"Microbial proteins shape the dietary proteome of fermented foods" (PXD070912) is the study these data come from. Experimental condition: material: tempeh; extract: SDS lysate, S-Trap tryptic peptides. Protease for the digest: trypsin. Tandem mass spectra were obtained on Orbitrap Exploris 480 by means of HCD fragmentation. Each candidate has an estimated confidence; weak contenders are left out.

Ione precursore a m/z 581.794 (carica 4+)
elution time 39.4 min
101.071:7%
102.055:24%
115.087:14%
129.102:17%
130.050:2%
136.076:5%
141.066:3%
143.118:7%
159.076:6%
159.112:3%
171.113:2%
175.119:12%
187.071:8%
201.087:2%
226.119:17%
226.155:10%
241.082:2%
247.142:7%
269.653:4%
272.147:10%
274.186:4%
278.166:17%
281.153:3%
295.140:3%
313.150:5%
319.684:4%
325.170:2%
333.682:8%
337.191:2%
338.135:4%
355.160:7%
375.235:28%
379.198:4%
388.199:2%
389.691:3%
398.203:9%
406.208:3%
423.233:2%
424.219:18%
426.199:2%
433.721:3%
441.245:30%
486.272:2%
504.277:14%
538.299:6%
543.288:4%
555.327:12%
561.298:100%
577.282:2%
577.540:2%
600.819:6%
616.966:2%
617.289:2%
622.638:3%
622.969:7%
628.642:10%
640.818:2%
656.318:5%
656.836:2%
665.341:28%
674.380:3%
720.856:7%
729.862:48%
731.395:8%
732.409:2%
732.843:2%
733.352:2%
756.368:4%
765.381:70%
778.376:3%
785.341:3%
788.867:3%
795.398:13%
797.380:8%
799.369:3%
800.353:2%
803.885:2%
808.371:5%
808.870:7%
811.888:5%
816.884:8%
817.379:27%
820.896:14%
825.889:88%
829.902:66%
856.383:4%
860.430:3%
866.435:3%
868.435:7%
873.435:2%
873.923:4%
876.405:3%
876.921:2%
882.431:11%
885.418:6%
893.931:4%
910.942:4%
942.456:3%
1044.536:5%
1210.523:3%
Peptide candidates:
1. KPSQPQEAEERPSEGIGETVR (almost certain, 99%)
Mods: none | Chemical formula: C96H158N30O37 | Theoretical neutral mass: 2323.1404 Da | Cleavages seen: 16 of 20 | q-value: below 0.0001 | Observed mass: 2323.147 Da | Order taken from the database: K1-P2, S3-Q4, P12-E14
What each peak is:
ion	m/z
imm(Q)	101.071
imm(E)	102.055
int(GI-CO)	143.118
int(EG-CO)	159.076
int(GI)	171.113
y1	175.119
int(EG)	187.071
int(EA)	201.087
int(QP)	226.119
b2	226.155
b5^2	269.653
y5-H2O^2	272.147
y2	274.186
y5^2	281.153
int(PSQ-H2O)	295.140
int(PSQ)	313.150
b6-NH3^2	325.170
b6^2	333.682
int(PQE)	355.160
y3	375.235
b7-NH3^2	389.691
b7^2	398.203
b4-H2O	423.233
b4-NH3	424.219
int(PQEA)	426.199
b8^2	433.721
b4	441.245
y4	504.277
b5	538.299
y5-H2O	543.288
y5	561.298
precursor-NH3^4	577.540
y11^2	600.819
y17^3	628.642
b11^2	640.818
y12^2	665.341
y6	674.380
y13-H2O^2	720.856
y13^2	729.862
y14-H2O^2	756.368
y14^2	765.381
b7-NH3	778.376
b14-NH3^2	788.867
b7	795.398
b14^2	797.380
b15-H2O^2	816.884
b15-NH3^2	817.379
y15-H2O^2	820.896
b15^2	825.889
y15^2	829.902
b8	866.435
b16-NH3^2	873.923
b16^2	882.431
y16-NH3^2	885.418
y16^2	893.931
b17^2	910.942
y17^2	942.456
y10	1044.536